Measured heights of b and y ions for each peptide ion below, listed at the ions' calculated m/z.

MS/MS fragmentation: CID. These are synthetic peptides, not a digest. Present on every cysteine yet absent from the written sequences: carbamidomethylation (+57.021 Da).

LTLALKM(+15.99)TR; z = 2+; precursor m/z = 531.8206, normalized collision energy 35
* 175.119|3 = y1
* 215.139|10 = b2
* 276.152|7 = y4(2+)
* 276.167|7 = y2
* 328.223|4 = b3
* 332.694|3 = y5(2+)
* 368.213|14 = y6(2+)
* 394.241|1 = b7(2+)
* 399.260|20 = b4
* 423.202|27 = y3
* 424.755|100 = y7(2+)
* 475.279|49 = y8(2+)
* 512.344|11 = b5
* 551.297|50 = y4
* 640.439|3 = b6
* 664.381|46 = y5
* 735.418|47 = y6
* 787.475|4 = b7
* 848.502|27 = y7
* 888.522|2 = b8
* 949.550|1 = y8

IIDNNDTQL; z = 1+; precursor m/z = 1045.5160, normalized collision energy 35
* 342.202|1 = b3
* 361.208|1 = y3
* 456.245|5 = b4
* 476.235|1 = y4
* 570.288|15 = b5
* 590.278|5 = y5
* 685.315|36 = b6
* 704.321|13 = y6
* 786.363|31 = b7
* 819.348|28 = y7
* 914.421|100 = b8
* 932.432|5 = y8

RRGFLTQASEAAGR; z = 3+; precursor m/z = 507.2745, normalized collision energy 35
* 157.108|2 = b2(2+)
* 175.119|9 = y1
* 185.619|3 = b3(2+)
* 232.140|6 = y2
* 252.132|1 = y5(2+)
* 259.153|3 = b4(2+)
* 295.648|3 = y6(2+)
* 303.178|11 = y3
* 313.210|5 = b2
* 315.695|4 = b5(2+)
* 331.167|4 = y7(2+)
* 366.219|13 = b6(2+)
* 370.231|1 = b3
* 374.215|72 = y4
* 395.196|1 = y8(2+)
* 430.248|39 = b7(2+)
* 445.720|1 = y9(2+)
* 465.767|22 = b8(2+)
* 503.257|3 = y5
* 517.299|2 = b4
* 573.804|100 = b10(2+)
* 590.289|81 = y6
* 604.307|1 = y12(2+)
* 609.323|29 = b11(2+)
* 644.841|27 = b12(2+)
* 661.326|73 = y7
* 673.352|58 = b13(2+)
* 682.357|47 = y13(2+)
* 731.431|70 = b6
* 789.385|15 = y8
* 859.490|3 = b7
* 890.433|8 = y9
* 930.527|1 = b8
* 1003.517|1 = y10
* 1017.559|1 = b9
* 1146.601|1 = b10
* 1150.585|1 = y11
* 1207.607|3 = y12
* 1217.639|1 = b11
* 1345.697|1 = b13